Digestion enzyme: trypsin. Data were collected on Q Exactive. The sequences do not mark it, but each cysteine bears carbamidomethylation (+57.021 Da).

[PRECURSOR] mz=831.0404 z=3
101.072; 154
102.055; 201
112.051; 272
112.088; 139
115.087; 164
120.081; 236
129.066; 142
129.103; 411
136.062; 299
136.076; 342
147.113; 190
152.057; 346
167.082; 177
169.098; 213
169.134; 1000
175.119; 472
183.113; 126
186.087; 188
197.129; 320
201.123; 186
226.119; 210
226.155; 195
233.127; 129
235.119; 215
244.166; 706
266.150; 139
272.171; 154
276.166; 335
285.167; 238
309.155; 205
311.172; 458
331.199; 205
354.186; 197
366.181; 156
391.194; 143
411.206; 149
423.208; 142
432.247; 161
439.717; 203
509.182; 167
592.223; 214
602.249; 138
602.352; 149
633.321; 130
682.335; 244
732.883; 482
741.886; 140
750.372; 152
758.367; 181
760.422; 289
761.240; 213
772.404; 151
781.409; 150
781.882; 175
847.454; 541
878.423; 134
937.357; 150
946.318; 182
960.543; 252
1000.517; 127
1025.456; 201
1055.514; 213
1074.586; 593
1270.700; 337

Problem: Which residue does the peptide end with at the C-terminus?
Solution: K (lysine).

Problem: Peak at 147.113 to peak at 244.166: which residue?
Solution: The separation is 97.053, consistent with proline (P) at residue mass 97.053.

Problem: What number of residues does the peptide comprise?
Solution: Residue count: 24.

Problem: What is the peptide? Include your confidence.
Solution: RQS(ph)S(ph)AAGQAGM(ox)PVNLSGTGLTSPK [99%]

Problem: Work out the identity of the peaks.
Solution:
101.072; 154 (imm. Q)
102.055; 201 (unknown)
112.051; 272 (unknown)
112.088; 139 (imm. R-NH3)
115.087; 164 (unknown)
120.081; 236 (unknown)
129.066; 142 (unknown)
129.103; 411 (y1-H2O)
136.062; 299 (unknown)
136.076; 342 (unknown)
147.113; 190 (y1)
152.057; 346 (unknown)
167.082; 177 (unknown)
169.098; 213 (unknown)
169.134; 1000 (unknown)
175.119; 472 (unknown)
183.113; 126 (unknown)
186.087; 188 (unknown)
197.129; 320 (unknown)
201.123; 186 (unknown)
226.119; 210 (unknown)
226.155; 195 (y2-H2O)
233.127; 129 (unknown)
235.119; 215 (unknown)
244.166; 706 (y2)
266.150; 139 (unknown)
272.171; 154 (unknown)
276.166; 335 (unknown)
285.167; 238 (b2)
309.155; 205 (unknown)
311.172; 458 (int. PVN)
331.199; 205 (y3)
354.186; 197 (b3-H3PO4)
366.181; 156 (unknown)
391.194; 143 (unknown)
411.206; 149 (unknown)
423.208; 142 (unknown)
432.247; 161 (y4)
439.717; 203 (unknown)
509.182; 167 (b9++)
592.223; 214 (b5-H3PO4)
602.249; 138 (unknown)
602.352; 149 (y6)
633.321; 130 (unknown)
682.335; 244 (unknown)
732.883; 482 (unknown)
741.886; 140 (unknown)
750.372; 152 (unknown)
758.367; 181 (unknown)
760.422; 289 (y8)
761.240; 213 (b6)
772.404; 151 (unknown)
781.409; 150 (unknown)
781.882; 175 (unknown)
847.454; 541 (y9)
878.423; 134 (unknown)
937.357; 150 (unknown)
946.318; 182 (b8)
960.543; 252 (y10)
1000.517; 127 (unknown)
1025.456; 201 (unknown)
1055.514; 213 (unknown)
1074.586; 593 (y11)
1270.700; 337 (y13)

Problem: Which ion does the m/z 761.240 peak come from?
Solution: The ion b6 accounts for m/z 761.240: the first 6 residues (RQSSAA), charge 1+.

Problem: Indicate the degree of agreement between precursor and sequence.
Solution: The error is +0.7 ppm, given a calculated m/z of 831.0398.

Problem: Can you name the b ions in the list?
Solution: b2, b6, b8 and b9.